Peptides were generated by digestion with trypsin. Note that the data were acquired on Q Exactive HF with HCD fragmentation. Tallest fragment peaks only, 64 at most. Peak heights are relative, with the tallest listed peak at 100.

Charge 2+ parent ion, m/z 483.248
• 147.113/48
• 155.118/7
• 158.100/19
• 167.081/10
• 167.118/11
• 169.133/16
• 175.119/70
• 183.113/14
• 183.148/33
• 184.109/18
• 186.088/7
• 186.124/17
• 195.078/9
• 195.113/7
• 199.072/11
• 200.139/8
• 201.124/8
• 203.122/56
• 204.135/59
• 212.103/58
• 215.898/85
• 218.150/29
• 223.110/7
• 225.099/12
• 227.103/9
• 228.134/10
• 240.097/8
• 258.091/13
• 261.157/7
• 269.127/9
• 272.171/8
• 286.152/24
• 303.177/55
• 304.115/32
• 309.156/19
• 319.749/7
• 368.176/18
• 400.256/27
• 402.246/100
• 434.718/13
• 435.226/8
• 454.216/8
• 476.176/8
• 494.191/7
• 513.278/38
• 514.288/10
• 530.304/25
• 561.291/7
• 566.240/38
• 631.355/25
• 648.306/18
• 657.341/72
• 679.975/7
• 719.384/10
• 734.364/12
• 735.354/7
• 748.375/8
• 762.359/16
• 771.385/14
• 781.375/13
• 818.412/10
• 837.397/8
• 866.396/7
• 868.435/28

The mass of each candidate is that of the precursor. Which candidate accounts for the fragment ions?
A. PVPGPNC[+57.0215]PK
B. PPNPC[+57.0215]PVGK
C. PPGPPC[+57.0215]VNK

Selected: B, PPNPC[+57.0215]PVGK.

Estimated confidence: 99%
Peak labels: 147.113 y1 | 167.118 a2 | 186.124 y2-H2O | 195.113 b2 | 204.135 y2 | 309.156 b3 | 400.256 y4 | 434.718 y8^2 | 566.240 b5 | 657.341 y6 | 734.364 a7 | 762.359 b7 | 771.385 y7 | 868.435 y8